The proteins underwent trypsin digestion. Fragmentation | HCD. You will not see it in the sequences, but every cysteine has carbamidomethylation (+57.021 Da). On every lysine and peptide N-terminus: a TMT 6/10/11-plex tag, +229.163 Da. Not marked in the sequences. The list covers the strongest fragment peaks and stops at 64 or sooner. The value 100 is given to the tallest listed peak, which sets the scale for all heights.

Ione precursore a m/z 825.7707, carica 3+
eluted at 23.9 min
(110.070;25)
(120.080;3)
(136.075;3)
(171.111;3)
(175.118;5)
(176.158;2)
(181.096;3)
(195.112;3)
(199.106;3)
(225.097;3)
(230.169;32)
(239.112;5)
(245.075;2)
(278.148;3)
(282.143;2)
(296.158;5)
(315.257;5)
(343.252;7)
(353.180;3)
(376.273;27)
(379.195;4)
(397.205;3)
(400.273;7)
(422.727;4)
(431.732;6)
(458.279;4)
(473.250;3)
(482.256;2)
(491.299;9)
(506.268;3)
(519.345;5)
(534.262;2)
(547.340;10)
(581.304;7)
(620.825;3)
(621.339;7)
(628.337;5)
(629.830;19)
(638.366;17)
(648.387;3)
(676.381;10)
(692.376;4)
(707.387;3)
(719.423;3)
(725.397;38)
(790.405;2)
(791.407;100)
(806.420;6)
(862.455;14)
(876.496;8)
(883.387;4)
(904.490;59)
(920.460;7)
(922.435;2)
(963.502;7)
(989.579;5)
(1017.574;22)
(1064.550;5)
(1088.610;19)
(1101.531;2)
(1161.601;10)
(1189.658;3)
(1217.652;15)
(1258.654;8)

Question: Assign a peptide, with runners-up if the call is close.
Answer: LGFEDLIAEPPTTHSFDK
Conf.: 99%

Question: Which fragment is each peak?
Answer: immonium H (110.070) | immonium F (120.080) | int. PT-CO (171.111) | int. PT-H2O (181.096) | int. PP (195.112) | int. PT (199.106) | int. HS (225.097) | intact tag (230.169) | int. TH (239.112) | int. ED (245.075) | int. PPT-H2O (278.148) | int. PPT (296.158) | a1+ (315.257) | b1+ (343.252) | y1+ (376.273) | int. PPTT (397.205) | b2+ (400.273) | y5-H2O++ (422.727) | y5++ (431.732) | y6-H2O++ (473.250) | y6++ (482.256) | y2+ (491.299) | a3+ (519.345) | int. PPTTH (534.262) | b3+ (547.340) | y8++ (581.304) | y9-H2O++ (620.825) | y3-NH3+ (621.339) | y9++ (629.830) | y3+ (638.366) | a4+ (648.387) | b4+ (676.381) | y4-H2O+ (707.387) | y4+ (725.397) | b5+ (791.407) | y5+ (862.455) | a6+ (876.496) | b6+ (904.490) | y6+ (963.502) | a7+ (989.579) | b7+ (1017.574) | y7+ (1064.550) | b8+ (1088.610) | y8+ (1161.601) | a9+ (1189.658) | b9+ (1217.652) | y9+ (1258.654)

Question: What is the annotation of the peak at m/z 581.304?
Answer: Identity of m/z 581.304: y8++ - the last 8 residues (PTTHSFDK), charge 2+.